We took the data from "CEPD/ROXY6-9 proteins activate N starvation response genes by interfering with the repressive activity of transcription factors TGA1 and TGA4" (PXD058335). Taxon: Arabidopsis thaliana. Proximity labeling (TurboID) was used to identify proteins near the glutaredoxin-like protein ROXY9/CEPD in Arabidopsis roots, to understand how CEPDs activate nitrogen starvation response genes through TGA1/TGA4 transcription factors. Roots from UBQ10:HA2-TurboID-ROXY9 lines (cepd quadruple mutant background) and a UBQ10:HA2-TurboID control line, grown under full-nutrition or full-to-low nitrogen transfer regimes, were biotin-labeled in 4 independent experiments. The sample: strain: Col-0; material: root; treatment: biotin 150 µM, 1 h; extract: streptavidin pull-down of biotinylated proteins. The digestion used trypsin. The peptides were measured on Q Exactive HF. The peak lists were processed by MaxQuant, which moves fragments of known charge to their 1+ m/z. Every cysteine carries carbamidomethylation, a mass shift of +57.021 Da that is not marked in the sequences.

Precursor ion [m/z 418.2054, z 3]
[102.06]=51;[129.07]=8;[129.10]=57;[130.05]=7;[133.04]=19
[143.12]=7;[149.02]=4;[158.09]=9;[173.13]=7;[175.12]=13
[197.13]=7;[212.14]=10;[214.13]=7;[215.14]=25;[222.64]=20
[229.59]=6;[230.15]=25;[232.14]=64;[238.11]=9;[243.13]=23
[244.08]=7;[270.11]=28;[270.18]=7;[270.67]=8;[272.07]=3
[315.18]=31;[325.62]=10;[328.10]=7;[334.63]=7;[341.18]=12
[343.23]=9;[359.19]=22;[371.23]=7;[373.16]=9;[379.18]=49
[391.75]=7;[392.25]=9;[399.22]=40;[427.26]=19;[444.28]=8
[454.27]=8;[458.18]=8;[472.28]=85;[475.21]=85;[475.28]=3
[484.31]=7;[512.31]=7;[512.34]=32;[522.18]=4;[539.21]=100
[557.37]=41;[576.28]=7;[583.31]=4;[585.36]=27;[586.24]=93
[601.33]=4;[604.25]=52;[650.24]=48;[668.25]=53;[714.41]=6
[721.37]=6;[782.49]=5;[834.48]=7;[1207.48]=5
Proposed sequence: TKELLECM[+15.9949]GR
Probability: 99%
Alternative assignments: none
Modified residues: oxidation on M8
Formula: C50H89N15O18S2
Monoisotopic mass: 1251.5951 Da
Precursor mass error: -0.6 ppm
Explained intensity: 69%
Cleavages seen: 9 of 9
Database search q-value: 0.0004
Residues whose order the peaks leave open: none
Interpreted peaks:
[102.06]=51 immonium E;[129.07]=8 ?;[129.10]=57 ?;[130.05]=7 ?;[133.04]=19 immonium C(cam)
[143.12]=7 ?;[149.02]=4 ?;[158.09]=9 y_1-NH3;[173.13]=7 ?;[175.12]=13 y_1
[197.13]=7 ?;[212.14]=10 b_2-H2O;[214.13]=7 y_2-H2O;[215.14]=25 int EL-CO;[222.64]=20 ?
[229.59]=6 ?;[230.15]=25 b_2;[232.14]=64 y_2;[238.11]=9 y_4-CH4SO++;[243.13]=23 int EL
[244.08]=7 ?;[270.11]=28 y_4++;[270.18]=7 ?;[270.67]=8 ?;[272.07]=3 ?
[315.18]=31 y_3-CH4SO;[325.62]=10 y_5-H2O++;[328.10]=7 ?;[334.63]=7 y_5++;[341.18]=12 b_3-H2O
[343.23]=9 ?;[359.19]=22 b_3;[371.23]=7 int KEL;[373.16]=9 ?;[379.18]=49 y_3
[391.75]=7 ?;[392.25]=9 ?;[399.22]=40 ?;[427.26]=19 ?;[444.28]=8 a_4
[454.27]=8 b_4-H2O;[458.18]=8 ?;[472.28]=85 b_4;[475.21]=85 y_4-CH4SO;[475.28]=3 ?
[484.31]=7 int KELL;[512.31]=7 ?;[512.34]=32 ?;[522.18]=4 y_4-NH3;[539.21]=100 y_4
[557.37]=41 a_5;[576.28]=7 y_9++;[583.31]=4 ?;[585.36]=27 b_5;[586.24]=93 ?
[601.33]=4 ?;[604.25]=52 y_5-CH4SO;[650.24]=48 y_5-H2O;[668.25]=53 y_5;[714.41]=6 b_6
[721.37]=6 ?;[782.49]=5 ?;[834.48]=7 ?;[1207.48]=5 ?